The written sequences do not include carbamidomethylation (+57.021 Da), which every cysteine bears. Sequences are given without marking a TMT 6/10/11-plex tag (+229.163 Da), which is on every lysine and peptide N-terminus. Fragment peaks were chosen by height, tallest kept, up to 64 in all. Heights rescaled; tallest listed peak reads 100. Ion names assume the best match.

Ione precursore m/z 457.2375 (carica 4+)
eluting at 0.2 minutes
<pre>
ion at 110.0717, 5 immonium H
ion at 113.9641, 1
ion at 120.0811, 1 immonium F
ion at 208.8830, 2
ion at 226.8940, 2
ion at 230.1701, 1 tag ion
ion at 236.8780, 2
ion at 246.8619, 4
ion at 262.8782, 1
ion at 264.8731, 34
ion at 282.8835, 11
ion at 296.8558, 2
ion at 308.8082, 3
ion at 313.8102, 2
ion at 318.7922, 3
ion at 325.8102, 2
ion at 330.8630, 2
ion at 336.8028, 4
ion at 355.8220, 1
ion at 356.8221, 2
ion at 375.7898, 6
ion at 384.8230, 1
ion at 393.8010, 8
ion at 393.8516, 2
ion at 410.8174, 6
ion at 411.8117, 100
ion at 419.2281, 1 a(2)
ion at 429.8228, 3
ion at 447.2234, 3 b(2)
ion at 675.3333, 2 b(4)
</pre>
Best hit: GCVEVHSHNAAFIR
Confidence: 0.60
Competing matches: anything else (0.40)
Neutral mass: 1824.921 Da

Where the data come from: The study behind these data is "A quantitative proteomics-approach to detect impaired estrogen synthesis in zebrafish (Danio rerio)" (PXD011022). The biological material was derived from Danio rerio. The proteins had been digested by trypsin. Recorded on Q Exactive.